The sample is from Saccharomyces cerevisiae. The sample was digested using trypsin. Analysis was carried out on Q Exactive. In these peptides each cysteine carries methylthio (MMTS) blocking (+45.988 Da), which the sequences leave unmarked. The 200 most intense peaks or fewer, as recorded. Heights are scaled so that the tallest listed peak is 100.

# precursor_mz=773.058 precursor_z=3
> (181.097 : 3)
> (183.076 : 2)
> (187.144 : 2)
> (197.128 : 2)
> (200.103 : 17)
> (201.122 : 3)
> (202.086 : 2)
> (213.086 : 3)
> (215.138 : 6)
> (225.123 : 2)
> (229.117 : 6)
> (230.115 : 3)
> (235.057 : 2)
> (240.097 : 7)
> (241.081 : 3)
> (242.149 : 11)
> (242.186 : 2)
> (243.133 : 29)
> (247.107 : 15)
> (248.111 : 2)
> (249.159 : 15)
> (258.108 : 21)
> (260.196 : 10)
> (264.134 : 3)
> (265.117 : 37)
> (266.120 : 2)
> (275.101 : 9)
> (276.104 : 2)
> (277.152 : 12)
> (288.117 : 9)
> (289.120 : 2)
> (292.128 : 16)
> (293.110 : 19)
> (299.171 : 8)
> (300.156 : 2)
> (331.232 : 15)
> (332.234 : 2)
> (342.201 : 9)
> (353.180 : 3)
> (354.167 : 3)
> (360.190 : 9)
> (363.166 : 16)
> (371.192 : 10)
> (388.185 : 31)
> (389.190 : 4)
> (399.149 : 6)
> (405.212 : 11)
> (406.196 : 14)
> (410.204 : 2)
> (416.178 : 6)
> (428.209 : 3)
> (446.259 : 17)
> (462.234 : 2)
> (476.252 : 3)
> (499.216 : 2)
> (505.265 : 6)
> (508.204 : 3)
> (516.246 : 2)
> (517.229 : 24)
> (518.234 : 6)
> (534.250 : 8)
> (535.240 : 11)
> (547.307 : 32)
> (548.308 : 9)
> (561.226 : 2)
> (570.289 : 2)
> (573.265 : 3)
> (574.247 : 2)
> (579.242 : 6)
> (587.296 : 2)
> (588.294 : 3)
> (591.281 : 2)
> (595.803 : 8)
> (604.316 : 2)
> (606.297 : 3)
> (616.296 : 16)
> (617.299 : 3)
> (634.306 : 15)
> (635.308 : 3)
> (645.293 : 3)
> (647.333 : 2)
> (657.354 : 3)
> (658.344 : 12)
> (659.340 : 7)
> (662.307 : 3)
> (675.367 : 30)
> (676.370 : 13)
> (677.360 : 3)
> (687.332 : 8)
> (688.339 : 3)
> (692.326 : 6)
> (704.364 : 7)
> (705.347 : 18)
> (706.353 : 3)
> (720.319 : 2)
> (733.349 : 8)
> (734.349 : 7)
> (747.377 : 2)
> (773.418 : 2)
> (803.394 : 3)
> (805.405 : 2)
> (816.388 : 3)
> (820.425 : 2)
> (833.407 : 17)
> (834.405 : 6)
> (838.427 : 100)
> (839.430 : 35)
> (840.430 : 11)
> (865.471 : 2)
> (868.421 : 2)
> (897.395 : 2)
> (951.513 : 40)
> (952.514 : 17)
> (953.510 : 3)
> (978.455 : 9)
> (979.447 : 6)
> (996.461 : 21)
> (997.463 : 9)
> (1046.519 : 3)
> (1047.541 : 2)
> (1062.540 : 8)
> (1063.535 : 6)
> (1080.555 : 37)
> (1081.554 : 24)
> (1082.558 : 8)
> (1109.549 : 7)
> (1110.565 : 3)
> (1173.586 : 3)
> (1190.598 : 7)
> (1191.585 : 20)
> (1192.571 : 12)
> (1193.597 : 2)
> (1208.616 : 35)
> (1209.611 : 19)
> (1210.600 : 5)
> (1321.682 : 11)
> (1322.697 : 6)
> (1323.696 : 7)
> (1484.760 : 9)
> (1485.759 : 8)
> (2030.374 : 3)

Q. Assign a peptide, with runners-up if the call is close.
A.
1. EYLEVAQYLQEIYQTDAIK (confidence 99%)

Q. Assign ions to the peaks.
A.
200.10	internal AQ
201.12	internal EV-CO
215.14	internal LE-CO
225.12	internal LE-H2O
229.12	internal EV
230.12	internal QT
240.10	internal QE-H2O
242.15	internal LQ
242.19	y2-H2O
243.13	internal LE
249.16	internal YL-CO
258.11	internal QE
260.20	y2
264.13	internal QY-CO
265.12	a2
266.12	a2 isotope
275.10	b2-H2O
276.10	b2-H2O isotope
277.15	internal YL
288.12	internal TDA
289.12	internal TDA isotope
292.13	internal QY
293.11	b2
299.17	internal VAQ
300.16	internal EVA
331.23	y3
332.23	y3 isotope
342.20	internal LEV
353.18	internal LQE-H2O
363.17	internal AQY
371.19	internal LQE
388.19	b3-H2O
389.19	b3-H2O isotope
405.21	internal QYL
406.20	b3
416.18	internal QTDA
446.26	y4
462.23	internal VAQY
476.25	internal AQYL
505.27	internal YLEV
508.20	internal YQTD
517.23	b4-H2O
518.23	b4-H2O isotope
534.25	internal YLQE
535.24	b4
547.31	y5
548.31	y5 isotope
595.80	y10-H2O^2+
616.30	b5-H2O
617.30	b5-H2O isotope
634.31	b5
635.31	b5 isotope
657.35	y6-H2O
658.34	y6-NH3
675.37	y6
676.37	y6 isotope
687.33	b6-H2O
688.34	b6-H2O isotope
705.35	b6
706.35	b6 isotope
805.41	a7
820.43	y7-H2O
833.41	b7
834.41	b7 isotope
838.43	y7
839.43	y7 isotope
840.43	y7 2nd isotope
951.51	y8
952.51	y8 isotope
953.51	y8 2nd isotope
978.46	b8-H2O
996.46	b8
997.46	b8 isotope
1062.54	y9-H2O
1063.54	y9-H2O isotope
1080.56	y9
1081.55	a9
1082.56	a9 isotope
1109.55	b9
1190.60	y10-H2O
1191.59	y10-NH3
1208.62	y10
1209.61	y10 isotope
1321.68	y11
1484.76	y12
1485.76	y12 isotope

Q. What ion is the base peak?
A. The peak at m/z 838.427 is the ion y7, which here means the last 7 residues (YQTDAIK), charge 1+.